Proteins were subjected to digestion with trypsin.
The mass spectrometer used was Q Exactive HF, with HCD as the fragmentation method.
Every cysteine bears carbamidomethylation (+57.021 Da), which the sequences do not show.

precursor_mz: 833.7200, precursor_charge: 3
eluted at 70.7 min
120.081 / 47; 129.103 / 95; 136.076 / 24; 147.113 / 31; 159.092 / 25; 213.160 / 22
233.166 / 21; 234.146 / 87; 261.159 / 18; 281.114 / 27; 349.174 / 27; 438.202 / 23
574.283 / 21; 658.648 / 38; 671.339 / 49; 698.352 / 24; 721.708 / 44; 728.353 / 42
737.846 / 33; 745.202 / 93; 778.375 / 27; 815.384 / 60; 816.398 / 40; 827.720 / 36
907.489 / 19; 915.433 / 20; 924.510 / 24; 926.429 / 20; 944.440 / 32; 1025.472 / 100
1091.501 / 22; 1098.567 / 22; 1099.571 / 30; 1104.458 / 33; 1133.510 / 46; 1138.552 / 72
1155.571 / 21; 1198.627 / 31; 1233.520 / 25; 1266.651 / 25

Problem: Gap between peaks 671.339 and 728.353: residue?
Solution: gap=57.014; residue=glycine (G); residue mass=57.021

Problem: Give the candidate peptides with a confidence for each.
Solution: (pyro)-QLWDLRDDLKECESGPPQDSK, confident, 99%

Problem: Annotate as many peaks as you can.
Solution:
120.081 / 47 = n/a; 129.103 / 95 = y1-H2O; 136.076 / 24 = n/a; 147.113 / 31 = y1; 159.092 / 25 = Imm-W; 213.160 / 22 = n/a
233.166 / 21 = n/a; 234.146 / 87 = y2; 261.159 / 18 = n/a; 281.114 / 27 = n/a; 349.174 / 27 = y3; 438.202 / 23 = internal PPQD
574.283 / 21 = y5; 658.648 / 38 = n/a; 671.339 / 49 = y6; 698.352 / 24 = b11^2; 721.708 / 44 = n/a; 728.353 / 42 = y7
737.846 / 33 = y13^2; 745.202 / 93 = n/a; 778.375 / 27 = b12^2; 815.384 / 60 = y8; 816.398 / 40 = n/a; 827.720 / 36 = p-H2O^3
907.489 / 19 = n/a; 915.433 / 20 = n/a; 924.510 / 24 = n/a; 926.429 / 20 = y9-H2O; 944.440 / 32 = y9; 1025.472 / 100 = b8
1091.501 / 22 = n/a; 1098.567 / 22 = n/a; 1099.571 / 30 = n/a; 1104.458 / 33 = y10; 1133.510 / 46 = b19^2; 1138.552 / 72 = b9
1155.571 / 21 = n/a; 1198.627 / 31 = n/a; 1233.520 / 25 = y11; 1266.651 / 25 = b10

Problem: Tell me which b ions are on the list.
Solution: b8, b9, b10, b11, b12 and b19.

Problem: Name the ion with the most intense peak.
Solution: The peak at m/z 1025.472 belongs to b8, i.e. the first 8 residues (QLWDLRDD), charge 1+.

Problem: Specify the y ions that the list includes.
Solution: y1, y2, y3, y5, y6, y7, y8, y9, y10, y11 and y13.

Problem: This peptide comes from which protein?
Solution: Myxovirus (Influenza virus) resistance G isoform X1 (mxg, A0A8M3APM4), residues 346 to 366.